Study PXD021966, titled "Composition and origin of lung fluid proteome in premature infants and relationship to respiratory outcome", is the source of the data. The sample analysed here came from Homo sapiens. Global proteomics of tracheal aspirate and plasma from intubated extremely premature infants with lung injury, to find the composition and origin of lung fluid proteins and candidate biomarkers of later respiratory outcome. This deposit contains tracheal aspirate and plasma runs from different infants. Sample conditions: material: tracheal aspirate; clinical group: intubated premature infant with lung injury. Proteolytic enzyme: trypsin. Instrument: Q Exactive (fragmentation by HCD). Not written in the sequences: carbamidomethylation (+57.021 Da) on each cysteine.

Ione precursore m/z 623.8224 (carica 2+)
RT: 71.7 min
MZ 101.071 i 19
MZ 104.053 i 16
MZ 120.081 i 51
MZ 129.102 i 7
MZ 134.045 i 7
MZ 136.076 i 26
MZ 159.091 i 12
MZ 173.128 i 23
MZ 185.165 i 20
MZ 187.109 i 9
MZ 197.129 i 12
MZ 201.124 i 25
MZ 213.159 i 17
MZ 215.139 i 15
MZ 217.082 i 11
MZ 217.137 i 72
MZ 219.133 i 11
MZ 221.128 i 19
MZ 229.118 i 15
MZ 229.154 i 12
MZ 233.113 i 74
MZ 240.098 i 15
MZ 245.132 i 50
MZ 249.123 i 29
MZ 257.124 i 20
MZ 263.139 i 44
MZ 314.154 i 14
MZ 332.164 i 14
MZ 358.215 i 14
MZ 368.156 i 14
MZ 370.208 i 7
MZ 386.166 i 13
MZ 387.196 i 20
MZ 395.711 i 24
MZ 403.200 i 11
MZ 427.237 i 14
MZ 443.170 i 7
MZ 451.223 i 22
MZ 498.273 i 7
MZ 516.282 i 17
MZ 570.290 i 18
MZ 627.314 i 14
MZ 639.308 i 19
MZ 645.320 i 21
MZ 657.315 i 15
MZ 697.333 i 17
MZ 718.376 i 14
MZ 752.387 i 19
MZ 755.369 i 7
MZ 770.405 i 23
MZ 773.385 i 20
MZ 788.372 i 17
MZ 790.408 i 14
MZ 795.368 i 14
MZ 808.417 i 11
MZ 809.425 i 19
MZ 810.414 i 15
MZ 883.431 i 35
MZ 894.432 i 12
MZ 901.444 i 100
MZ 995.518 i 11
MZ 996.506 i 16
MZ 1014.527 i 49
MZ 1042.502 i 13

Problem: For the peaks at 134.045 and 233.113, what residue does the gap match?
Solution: The difference is 99.068, which corresponds to valine (V), residue mass 99.068.

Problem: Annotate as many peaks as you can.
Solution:
m/z 101.071: imm(Q)
m/z 104.053: imm(M)
m/z 134.045: y1
m/z 173.128: internal-LS-CO
m/z 185.165: internal-LV-CO
m/z 201.124: internal-LS
m/z 213.159: internal-LV
m/z 217.137: a2
m/z 233.113: y2
m/z 245.132: b2
m/z 257.124: internal-QQ
m/z 314.154: b3-H2O
m/z 332.164: b3
m/z 368.156: internal-EQQ-H2O
m/z 370.208: internal-QQL
m/z 386.166: internal-EQQ
m/z 427.237: b4-H2O
m/z 498.273: b5-H2O
m/z 516.282: b5
m/z 627.314: b6-H2O
m/z 755.369: b7-H2O
m/z 773.385: b7
m/z 883.431: b8-H2O
m/z 901.444: b8
m/z 1014.527: b9

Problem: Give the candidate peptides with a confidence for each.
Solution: MLSLAEQQLVD
ID confidence: 0.99

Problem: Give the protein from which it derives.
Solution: Pro-cathepsin H (CTSH, P09668), residues 161 to 171.

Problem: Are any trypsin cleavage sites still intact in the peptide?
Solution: Missed sites: 0.

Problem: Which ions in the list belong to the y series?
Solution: y1 and y2.

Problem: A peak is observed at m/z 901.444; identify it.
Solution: That peak, m/z 901.444, is b8: the first 8 residues (MLSLAEQQ), charge 1+.